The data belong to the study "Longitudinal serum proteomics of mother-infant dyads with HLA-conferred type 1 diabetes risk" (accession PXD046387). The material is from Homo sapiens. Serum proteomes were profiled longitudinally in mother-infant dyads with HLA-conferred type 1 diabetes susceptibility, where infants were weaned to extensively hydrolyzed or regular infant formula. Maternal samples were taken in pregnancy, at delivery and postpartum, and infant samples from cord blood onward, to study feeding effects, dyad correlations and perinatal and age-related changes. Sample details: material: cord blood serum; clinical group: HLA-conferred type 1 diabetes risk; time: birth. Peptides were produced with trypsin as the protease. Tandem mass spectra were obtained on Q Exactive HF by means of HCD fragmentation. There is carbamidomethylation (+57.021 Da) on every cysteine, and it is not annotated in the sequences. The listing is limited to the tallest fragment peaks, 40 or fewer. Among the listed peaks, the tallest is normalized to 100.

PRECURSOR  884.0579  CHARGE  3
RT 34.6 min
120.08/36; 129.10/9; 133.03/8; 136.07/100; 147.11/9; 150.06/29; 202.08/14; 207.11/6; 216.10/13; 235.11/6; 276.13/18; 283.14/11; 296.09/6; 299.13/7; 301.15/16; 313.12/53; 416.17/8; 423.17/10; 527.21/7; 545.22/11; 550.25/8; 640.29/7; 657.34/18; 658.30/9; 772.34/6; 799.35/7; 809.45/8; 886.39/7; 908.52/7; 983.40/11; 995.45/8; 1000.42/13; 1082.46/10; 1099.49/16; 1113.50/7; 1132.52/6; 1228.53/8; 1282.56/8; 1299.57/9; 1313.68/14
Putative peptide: NSVDELNNNVEAVSQTSSSSFQYM
Reliability: 0.99
Modifications: none
Formula: C109H168N30O45S
Error: +0.7 ppm
Matched intensity: 77%
Bond coverage: 12 of 23
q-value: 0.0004
Termini: one end was not made by the enzyme
Residues the ladder does not order: N1-S2, D4-E5, V13-Q22
Matched peaks:
150.06,y1+
313.12,y2+
202.08,b2+
301.15,b3+
545.22,b5+
658.30,b6+
772.34,b7+
886.39,b8+
1000.42,b9+
1099.49,b10+
1228.53,b11+
1299.57,b12+
423.17,y3-H2O+
283.14,b3-H2O+
527.21,b5-H2O+
640.29,b6-H2O+
983.40,b9-NH3+
1082.46,b10-NH3+
1282.56,b12-NH3+
207.11,internal SF-CO
216.10,internal SQ
235.11,internal SF
276.13,internal FQ
120.08,immonium F
136.07,immonium Y